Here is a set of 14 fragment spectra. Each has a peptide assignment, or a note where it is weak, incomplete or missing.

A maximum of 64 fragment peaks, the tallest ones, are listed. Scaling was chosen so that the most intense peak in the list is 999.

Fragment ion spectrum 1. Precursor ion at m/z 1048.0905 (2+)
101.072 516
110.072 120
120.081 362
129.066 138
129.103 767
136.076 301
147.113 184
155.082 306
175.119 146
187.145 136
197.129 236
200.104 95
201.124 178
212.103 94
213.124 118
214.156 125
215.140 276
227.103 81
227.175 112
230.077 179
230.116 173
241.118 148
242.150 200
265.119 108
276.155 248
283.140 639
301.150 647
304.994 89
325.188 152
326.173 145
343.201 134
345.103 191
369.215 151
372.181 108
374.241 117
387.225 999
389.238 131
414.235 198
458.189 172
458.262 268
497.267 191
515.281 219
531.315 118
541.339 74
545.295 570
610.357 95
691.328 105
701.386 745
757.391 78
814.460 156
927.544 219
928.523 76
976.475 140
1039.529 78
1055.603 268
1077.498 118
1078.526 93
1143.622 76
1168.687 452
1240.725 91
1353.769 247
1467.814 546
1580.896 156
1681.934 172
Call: ATQITLNNALQLIGVSAPE[+14.0157]K, probability 80% or something else, probability 20%
Interpreted peaks: 387.225 y_3; 129.103 y_1-H2O; 701.386 y_7; 301.150 b_3; 283.140 b_3-H2O; 545.295 y_5; 1467.814 y_14; 101.072 Q immonium; 1168.687 y_11; 155.082 b_2-H2O; 215.140 internal-IT; 458.262 y_4; 1055.603 y_10; 1353.769 y_13; 197.129 internal-IT-H2O; 515.281 b_5; 927.544 y_9; 242.150 internal-QI; 414.235 b_4; 497.267 b_5-H2O; 147.113 y_1; 1681.934 y_16; 814.460 y_8; 1580.896 y_15; 369.215 y_3-H2O; 241.118 internal-PE[+14.0157]; 187.145 internal-IT-CO; 214.156 internal-QI-CO; 213.124 internal-PE[+14.0157]-CO; 227.175 internal-LI; 610.357 b_6-H2O

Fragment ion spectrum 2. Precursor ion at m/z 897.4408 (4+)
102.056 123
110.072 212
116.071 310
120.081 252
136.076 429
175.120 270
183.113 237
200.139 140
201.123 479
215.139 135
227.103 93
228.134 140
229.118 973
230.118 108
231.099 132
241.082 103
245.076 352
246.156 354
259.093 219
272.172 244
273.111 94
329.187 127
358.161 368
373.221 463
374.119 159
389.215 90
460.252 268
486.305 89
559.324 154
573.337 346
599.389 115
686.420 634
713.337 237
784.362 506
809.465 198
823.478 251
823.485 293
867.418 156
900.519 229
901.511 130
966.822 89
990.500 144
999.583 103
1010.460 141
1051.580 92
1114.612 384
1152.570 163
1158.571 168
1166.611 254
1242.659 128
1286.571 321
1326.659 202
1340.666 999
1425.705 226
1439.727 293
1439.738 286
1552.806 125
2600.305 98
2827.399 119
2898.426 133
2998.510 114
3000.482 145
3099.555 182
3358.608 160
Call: IDEETTANIGRFEGGTQTNIVC[+71.0371]DEVHILAE[+14.0157]AR, probability 40% or something else, probability 60%
Interpreted peaks: 1340.666 y_11; 229.118 b_2; 686.420 y_6; 201.123 a_2; 358.161 b_3; 246.156 y_2; 245.076 internal-DE; 573.337 y_5; 1439.727 y_12; 175.120 y_1; 460.252 y_4; 1166.611 y_10; 120.081 F immonium; 823.478 y_7; 259.093 internal-EE; 110.072 H immonium; 1158.571 y_31^3; 3358.608 y_30; 374.119 internal-DEE; 867.418 y_23^3; 990.500 y_17-NH3^2; 228.134 internal-NI; 200.139 internal-NI-CO; 2898.426 y_26; 231.099 internal-ET; 1552.806 y_13; 102.056 E immonium; 2827.399 y_25; 241.082 internal-EE-H2O; 2600.305 y_23; 1051.580 y_9; 389.215 y_3; 966.822 y_26^3

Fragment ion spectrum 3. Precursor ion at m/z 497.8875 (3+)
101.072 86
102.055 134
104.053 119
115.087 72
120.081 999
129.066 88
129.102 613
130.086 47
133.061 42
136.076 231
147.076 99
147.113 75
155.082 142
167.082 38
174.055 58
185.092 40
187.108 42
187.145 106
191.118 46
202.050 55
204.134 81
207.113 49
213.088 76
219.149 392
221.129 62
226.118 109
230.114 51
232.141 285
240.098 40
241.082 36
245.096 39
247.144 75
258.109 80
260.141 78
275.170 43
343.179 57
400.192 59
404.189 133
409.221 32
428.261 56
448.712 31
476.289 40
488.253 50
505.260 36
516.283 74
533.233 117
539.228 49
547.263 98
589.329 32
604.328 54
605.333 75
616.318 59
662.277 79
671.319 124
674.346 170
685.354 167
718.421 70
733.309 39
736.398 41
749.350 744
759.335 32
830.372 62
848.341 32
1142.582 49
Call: DQRFPN[+0.9840]AEEGDGR, probability 99%
Error: +1.4 ppm | Matched intensity: 31% | Protein: Trehalose-6-phosphate hydrolase (treA, P39795)
Interpreted peaks: 120.081 F immonium; 232.141 y_2; 102.055 E immonium; 404.189 y_4; 533.233 y_5; 547.263 b_4; 101.072 Q immonium; 258.109 y_5-H2O^2; 662.277 y_6; 830.372 b_7; 400.192 b_3; 733.309 y_7; 759.335 b_6; 848.341 y_8

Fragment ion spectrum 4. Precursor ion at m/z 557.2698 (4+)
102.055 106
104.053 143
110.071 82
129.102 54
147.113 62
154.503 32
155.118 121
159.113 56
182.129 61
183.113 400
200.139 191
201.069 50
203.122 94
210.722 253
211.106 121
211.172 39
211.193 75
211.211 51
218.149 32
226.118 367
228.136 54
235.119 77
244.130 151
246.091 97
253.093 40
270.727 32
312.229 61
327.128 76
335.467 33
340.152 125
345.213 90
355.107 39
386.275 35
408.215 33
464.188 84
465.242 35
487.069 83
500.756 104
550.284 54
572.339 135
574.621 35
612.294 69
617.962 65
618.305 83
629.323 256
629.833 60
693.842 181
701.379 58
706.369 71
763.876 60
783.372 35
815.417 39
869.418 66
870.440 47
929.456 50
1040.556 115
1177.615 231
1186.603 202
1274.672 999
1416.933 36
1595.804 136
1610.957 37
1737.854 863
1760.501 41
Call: GSVMNPNDHPHGGGE[+14.0157]GRAPIGR, probability 20% or GSVMNPNDHPHGGGEGR[+14.0157]APIGR, probability 10% or something else, probability 70%
Positional isomers that this scan does not fully resolve.
Interpreted peaks (first sequence): 1274.672 y_13; 1737.854 y_17; 226.118 b_3-H2O; 629.323 y_13-NH3^2; 1177.615 y_12; 244.130 b_3; 104.053 M immonium; 1040.556 y_11; 246.091 internal-MN; 464.188 internal-PNDH; 110.071 H immonium; 235.119 internal-HP; 327.128 internal-PND; 706.369 y_14^2; 869.418 y_17^2; 617.962 y_18^3; 763.876 y_15^2; 253.093 internal-DH

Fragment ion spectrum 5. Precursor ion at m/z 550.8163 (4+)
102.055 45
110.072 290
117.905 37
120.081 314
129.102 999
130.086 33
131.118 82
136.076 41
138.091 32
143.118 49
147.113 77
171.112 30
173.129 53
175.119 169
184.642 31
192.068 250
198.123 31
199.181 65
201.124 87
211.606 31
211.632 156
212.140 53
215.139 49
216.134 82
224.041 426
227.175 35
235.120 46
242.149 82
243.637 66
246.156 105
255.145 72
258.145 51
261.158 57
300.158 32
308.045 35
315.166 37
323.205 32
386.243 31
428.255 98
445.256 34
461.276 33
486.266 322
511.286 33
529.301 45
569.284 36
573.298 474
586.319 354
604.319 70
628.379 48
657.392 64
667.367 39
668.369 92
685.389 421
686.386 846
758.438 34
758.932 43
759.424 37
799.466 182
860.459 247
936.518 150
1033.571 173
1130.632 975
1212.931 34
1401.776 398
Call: KGEITGVIGSKPPHILSPE[+14.0157]AR, probability 85% or something else, probability 15%
Error: -0.7 ppm | Matched intensity: 65% | Protein: Putative aminopeptidase YsdC (ysdC, P94521)
Interpreted peaks: 1130.632 y_10; 686.386 y_6; 573.298 y_5; 685.389 b_7; 1401.776 b_14; 586.319 b_6; 486.266 y_4; 110.072 H immonium; 799.466 y_7; 1033.571 y_9; 175.119 y_1; 936.518 y_8; 246.156 y_2; 428.255 b_4; 668.369 b_7-NH3; 201.124 internal-LS; 216.134 internal-SK; 243.637 y_4^2; 199.181 internal-IL-CO; 657.392 a_7; 173.129 internal-LS-CO; 258.145 internal-TGV; 215.139 internal-IT; 143.118 internal-IG-CO; 235.120 y_4-NH3^2; 529.301 b_5; 102.055 E immonium; 667.367 b_7-H2O; 315.166 b_3; 569.284 b_6-NH3; 227.175 internal-IL; 445.256 internal-PPHI; 758.438 y_14^2; 511.286 b_5-H2O; 323.205 internal-KPP; 300.158 internal-GEI; 198.123 internal-SK-H2O; 171.112 internal-IG

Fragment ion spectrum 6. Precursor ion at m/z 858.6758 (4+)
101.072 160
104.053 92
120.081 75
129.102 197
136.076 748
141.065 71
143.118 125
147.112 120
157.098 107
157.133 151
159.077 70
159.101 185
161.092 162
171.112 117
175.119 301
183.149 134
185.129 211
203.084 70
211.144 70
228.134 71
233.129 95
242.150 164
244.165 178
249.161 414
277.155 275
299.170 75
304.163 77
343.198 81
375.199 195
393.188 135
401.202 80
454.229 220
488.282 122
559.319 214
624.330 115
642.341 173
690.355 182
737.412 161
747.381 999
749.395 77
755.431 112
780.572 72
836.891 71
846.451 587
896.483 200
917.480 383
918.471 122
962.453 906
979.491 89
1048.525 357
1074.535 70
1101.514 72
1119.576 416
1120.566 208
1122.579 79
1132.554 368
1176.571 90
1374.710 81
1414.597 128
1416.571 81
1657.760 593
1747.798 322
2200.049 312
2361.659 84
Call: TPGHPE[+14.0157]FGHTAGVDATTGPLGQGIAMAVGMAIAER, probability 20% or TPGHPEFGHTAGVD[+14.0157]ATTGPLGQGIAMAVGMAIAER, probability 10% or something else, probability 70%
Positional isomers that this scan does not fully resolve.
Interpreted peaks (first sequence): 747.381 y_7; 846.451 y_8; 1119.576 y_11; 917.480 y_9; 1048.525 y_10; 1747.798 b_18; 2200.049 b_23; 175.119 y_1; 559.319 y_5; 375.199 y_3; 690.355 y_6; 242.150 internal-GIA; 101.072 Q immonium; 393.188 b_4; 488.282 y_4; 171.112 a_2; 104.053 M immonium; 304.163 y_2; 299.170 internal-LGQ; 120.081 F immonium; 228.134 a_3; 836.891 b_17-H2O^2

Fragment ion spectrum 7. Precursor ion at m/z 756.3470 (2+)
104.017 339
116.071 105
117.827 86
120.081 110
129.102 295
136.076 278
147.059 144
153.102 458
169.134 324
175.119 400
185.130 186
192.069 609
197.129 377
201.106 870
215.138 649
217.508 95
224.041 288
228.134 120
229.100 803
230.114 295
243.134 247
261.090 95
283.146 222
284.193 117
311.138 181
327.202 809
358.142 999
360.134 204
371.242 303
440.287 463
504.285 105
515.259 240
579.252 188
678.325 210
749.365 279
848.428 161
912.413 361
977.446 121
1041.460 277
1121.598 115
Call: ELPMEYAVE[+14.0157]M[+15.9949]NR, probability 85% or something else, probability 15%
Error: -0.1 ppm | Matched intensity: 34% | Protein: Iron-sulfur cluster assembly protein SufB (sufB, O32162)
Interpreted peaks: 358.142 internal-PME; 215.138 a_2; 175.119 y_1; 912.413 y_7; 749.365 y_6; 136.076 Y immonium; 1041.460 y_8; 243.134 b_2; 515.259 y_4-CH4SO; 678.325 y_5; 579.252 y_4; 848.428 y_7-CH4SO

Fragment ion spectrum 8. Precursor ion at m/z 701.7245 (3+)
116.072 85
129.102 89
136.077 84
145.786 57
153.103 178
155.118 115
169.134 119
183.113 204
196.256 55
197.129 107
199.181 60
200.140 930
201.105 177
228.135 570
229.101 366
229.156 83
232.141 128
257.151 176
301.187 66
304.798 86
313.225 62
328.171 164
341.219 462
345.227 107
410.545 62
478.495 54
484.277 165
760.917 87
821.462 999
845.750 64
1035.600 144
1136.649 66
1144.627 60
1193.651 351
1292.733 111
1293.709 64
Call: unidentified

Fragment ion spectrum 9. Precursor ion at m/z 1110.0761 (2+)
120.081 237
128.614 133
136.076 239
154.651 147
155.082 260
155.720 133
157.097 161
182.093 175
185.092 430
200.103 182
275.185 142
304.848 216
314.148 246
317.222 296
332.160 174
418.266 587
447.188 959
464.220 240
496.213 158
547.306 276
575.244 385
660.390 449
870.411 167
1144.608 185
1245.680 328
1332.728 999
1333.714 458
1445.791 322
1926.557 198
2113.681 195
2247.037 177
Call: QAPSFDQLSTE[+14.0157]VEILETGIK, probability 20% or QAPSFDQLSTEVE[+14.0157]ILETGIK, probability 20% or something else, probability 60%
Positional isomers that this scan does not fully resolve.
Interpreted peaks (first sequence): 1332.728 y_12; 447.188 internal-PSFD; 418.266 y_4; 660.390 y_6; 185.092 internal-PS; 575.244 internal-PSFDQ; 1245.680 y_11; 1445.791 y_13; 317.222 y_3; 547.306 y_5; 314.148 internal-PSF-H2O; 120.081 F immonium; 200.103 b_2; 182.093 b_2-H2O; 332.160 internal-PSF; 870.411 b_8-NH3; 157.097 internal-PS-CO

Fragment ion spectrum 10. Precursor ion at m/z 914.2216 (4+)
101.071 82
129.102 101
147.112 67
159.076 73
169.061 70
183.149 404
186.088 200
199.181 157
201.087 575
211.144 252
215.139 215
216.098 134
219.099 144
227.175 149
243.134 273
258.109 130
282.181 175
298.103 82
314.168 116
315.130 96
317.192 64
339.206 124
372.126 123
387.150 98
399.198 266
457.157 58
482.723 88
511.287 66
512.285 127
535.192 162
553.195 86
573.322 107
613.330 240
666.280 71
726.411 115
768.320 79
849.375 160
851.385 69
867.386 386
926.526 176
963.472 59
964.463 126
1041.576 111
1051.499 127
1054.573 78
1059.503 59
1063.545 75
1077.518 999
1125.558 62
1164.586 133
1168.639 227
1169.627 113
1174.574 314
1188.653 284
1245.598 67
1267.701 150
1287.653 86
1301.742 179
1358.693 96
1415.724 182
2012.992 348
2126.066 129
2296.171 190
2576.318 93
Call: N[+0.9840]GEELHSVPLPIAGLLSDQSAEQVNQSLLTLHDK, probability 95%
Error: -0.3 ppm | Matched intensity: 71% | Protein: Adenine deaminase (adeC, P39761)
Interpreted peaks: 1077.518 b_10; 201.087 internal-AE; 183.149 internal-PL-CO; 867.386 b_8; 2012.992 y_18; 1174.574 b_11; 243.134 internal-EL; 399.198 y_3; 211.144 internal-PL; 613.330 y_5; 1168.639 y_10; 215.139 internal-LT; 2296.171 y_21; 1415.724 b_14; 926.526 y_8; 282.181 internal-PIA; 849.375 b_8-H2O; 199.181 internal-LL-CO; 1267.701 y_11; 227.175 internal-LL; 216.098 internal-QS; 258.109 internal-EQ; 2126.066 y_19; 512.285 y_4; 726.411 y_6; 129.102 y_1-H2O; 1358.693 b_13; 482.723 b_9^2; 1287.653 b_12; 101.071 Q immonium; 768.320 b_7; 1054.573 y_9; 1063.545 y_19^2; 159.076 internal-SA; 147.112 y_1; 1059.503 b_10-H2O; 963.472 y_17^2

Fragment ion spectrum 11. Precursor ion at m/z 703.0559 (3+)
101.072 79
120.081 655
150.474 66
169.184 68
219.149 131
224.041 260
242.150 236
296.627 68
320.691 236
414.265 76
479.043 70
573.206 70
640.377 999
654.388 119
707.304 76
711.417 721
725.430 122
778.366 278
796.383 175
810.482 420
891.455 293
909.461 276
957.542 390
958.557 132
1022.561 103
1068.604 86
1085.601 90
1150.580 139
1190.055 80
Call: HE[+14.0157]LDLSSILQFVAPGTPLR, probability 25% or HELD[+14.0157]LSSILQFVAPGTPLR, probability 10% or something else, probability 65%
Positional isomers that this scan does not fully resolve.
Interpreted peaks (first sequence): 640.377 y_6; 711.417 y_7; 120.081 F immonium; 810.482 y_8; 957.542 y_9; 891.455 b_8-H2O; 778.366 b_7-H2O; 909.461 b_8; 320.691 y_6^2; 242.150 internal-LQ; 796.383 b_7; 1022.561 b_9; 1085.601 y_10; 1068.604 y_10-NH3; 101.072 Q immonium

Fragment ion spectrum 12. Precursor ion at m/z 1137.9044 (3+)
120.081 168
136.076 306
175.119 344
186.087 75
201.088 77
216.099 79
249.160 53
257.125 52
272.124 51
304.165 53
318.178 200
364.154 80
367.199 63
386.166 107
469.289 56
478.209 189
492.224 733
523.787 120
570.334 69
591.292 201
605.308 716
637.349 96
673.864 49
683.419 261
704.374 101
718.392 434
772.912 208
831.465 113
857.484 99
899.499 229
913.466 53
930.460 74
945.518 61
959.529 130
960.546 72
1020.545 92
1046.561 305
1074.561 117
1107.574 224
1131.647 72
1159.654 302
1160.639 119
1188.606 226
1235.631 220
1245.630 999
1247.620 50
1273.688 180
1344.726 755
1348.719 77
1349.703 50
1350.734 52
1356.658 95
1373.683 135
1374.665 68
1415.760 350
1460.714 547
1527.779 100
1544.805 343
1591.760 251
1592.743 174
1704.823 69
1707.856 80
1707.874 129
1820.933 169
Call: RGLAATISEFINAAEYIMSQGNDQIILC[+71.0371]E[+14.0157]R, probability 40% or something else, probability 60%
Interpreted peaks: 1245.630 y_10; 1344.726 b_13; 492.224 y_3; 605.308 y_4; 1460.714 y_12; 718.392 y_5; 1415.760 b_14; 175.119 y_1; 1544.805 b_15; 136.076 Y immonium; 1046.561 b_10; 1159.654 b_11; 683.419 b_7; 1591.760 y_13; 899.499 b_9; 1188.606 y_9; 772.912 b_15^2; 318.178 y_2; 1273.688 b_12; 120.081 F immonium; 1373.683 y_11; 959.529 y_7; 1707.874 b_16; 523.787 b_10^2; 1074.561 y_8; 386.166 internal-NAAE; 1527.779 b_15-NH3; 637.349 b_12^2; 1356.658 y_11-NH3; 216.099 internal-SQ; 201.088 internal-AE; 186.087 internal-NA; 1131.647 a_11; 570.334 b_6; 1704.823 y_14; 469.289 b_5; 257.125 internal-NAA; 272.124 internal-AAE

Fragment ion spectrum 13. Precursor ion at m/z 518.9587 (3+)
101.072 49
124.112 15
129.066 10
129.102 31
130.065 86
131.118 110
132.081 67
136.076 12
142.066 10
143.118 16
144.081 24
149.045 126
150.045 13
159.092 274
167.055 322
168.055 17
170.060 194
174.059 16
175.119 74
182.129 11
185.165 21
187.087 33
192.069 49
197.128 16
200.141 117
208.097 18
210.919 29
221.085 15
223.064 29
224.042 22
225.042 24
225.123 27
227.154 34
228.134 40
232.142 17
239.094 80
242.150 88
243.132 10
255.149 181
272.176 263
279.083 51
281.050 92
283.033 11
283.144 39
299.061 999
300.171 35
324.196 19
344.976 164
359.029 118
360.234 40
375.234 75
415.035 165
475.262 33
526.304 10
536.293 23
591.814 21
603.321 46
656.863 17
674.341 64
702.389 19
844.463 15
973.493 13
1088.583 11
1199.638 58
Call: LQQVIEAAVQN[+0.9840]GRK, probability 90%
Error: +1.1 ppm | Matched intensity: 7% | Protein: Ribonuclease J1 (rnjA, Q45493)
Interpreted peaks: 242.150 b_2; 101.072 Q immonium; 603.321 y_5; 360.234 y_3; 475.262 y_4; 129.102 y_1-H2O; 225.123 b_2-NH3; 702.389 y_6; 844.463 y_8

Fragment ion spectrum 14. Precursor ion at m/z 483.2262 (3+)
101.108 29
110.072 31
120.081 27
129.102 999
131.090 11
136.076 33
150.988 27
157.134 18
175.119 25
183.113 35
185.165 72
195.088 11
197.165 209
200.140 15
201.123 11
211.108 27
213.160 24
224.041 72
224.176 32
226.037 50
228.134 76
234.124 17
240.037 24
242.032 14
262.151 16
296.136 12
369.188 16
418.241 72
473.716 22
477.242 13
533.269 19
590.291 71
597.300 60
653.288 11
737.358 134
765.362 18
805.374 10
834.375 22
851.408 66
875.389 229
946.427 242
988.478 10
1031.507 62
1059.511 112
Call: EKDKDSGFYNSR picked at isotope +2, probability 25% or something else, probability 75%
Interpreted peaks: 136.076 Y immonium; 101.108 K immonium; 120.081 F immonium; 175.119 y_1; 262.151 y_2

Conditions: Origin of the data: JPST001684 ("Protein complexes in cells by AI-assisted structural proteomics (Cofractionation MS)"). The analysed material came from Bacillus subtilis subsp. subtilis str. 168. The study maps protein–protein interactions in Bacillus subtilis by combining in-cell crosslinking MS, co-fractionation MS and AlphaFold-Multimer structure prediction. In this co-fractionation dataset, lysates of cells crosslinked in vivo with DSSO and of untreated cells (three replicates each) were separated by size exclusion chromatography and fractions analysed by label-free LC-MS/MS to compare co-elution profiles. Protease used: trypsin. Instrument: Q Exactive.